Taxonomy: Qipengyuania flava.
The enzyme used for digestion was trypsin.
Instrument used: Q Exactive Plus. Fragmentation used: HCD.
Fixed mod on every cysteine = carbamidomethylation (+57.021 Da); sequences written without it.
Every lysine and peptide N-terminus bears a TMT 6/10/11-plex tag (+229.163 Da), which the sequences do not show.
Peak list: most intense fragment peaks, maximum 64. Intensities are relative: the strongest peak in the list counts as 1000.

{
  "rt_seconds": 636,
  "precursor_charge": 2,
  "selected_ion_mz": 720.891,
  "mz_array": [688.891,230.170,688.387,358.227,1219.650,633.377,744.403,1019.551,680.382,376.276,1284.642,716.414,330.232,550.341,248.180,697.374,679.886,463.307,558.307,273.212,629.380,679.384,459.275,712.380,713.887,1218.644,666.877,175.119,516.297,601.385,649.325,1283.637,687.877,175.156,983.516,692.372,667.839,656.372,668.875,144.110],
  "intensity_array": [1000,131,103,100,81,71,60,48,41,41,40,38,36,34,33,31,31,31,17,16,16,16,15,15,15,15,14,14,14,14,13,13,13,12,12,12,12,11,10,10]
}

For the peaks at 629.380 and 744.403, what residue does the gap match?
The gap comes to 115.023. The residue that fits is aspartate (D), residue mass 115.027.

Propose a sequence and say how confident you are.
QTGLDM(+15.99)SSK [confident, 99%]

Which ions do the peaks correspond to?
230.170 whole tag; 330.232 a1; 358.227 b1; 376.276 y1; 459.275 b2; 463.307 y2; 516.297 b3; 550.341 y3; 601.385 a4; 629.380 b4; 633.377 y4-CH4SO; 688.891 parent-CH4SO^2; 697.374 y4; 712.380 parent-NH3^2; 716.414 a5; 744.403 b5; 1019.551 y8-CH4SO

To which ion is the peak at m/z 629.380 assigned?
The signal at m/z 629.380 is annotated b4: the first 4 residues (QTGL), charge 1+.

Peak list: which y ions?
y1, y2, y3 and y4.

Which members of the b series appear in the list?
b1, b2, b3, b4 and b5.